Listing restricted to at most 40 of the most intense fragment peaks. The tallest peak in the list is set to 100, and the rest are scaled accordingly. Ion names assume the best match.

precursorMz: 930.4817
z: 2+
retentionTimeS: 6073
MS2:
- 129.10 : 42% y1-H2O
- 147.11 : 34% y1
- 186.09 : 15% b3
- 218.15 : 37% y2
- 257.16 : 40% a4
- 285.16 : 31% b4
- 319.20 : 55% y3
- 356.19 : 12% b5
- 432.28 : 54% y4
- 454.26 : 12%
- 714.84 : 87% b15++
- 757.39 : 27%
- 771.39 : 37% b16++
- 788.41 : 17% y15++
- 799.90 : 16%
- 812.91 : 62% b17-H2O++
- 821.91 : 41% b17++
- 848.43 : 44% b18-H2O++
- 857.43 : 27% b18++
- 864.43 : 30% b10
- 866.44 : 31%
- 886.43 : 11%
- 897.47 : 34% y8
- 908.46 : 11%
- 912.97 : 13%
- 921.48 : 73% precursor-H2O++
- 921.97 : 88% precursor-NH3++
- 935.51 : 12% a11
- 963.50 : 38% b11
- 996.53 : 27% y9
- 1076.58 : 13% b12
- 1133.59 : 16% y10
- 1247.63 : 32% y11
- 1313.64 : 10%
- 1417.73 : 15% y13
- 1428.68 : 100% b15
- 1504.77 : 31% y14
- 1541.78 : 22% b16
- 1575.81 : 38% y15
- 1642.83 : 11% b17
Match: AGGVASGLNHVLTNDLTAK, carrying a sodium ion in place of a proton (+21.982 Da) at an undetermined site
Confidence in the match: good, 90%
Organism: Mus musculus
Precursor neutral mass: 1858.949 Da

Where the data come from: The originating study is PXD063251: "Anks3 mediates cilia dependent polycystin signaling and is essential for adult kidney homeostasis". Source organism: Mus musculus. The digestion used trypsin. The experiment used Q Exactive Plus as its mass spectrometer.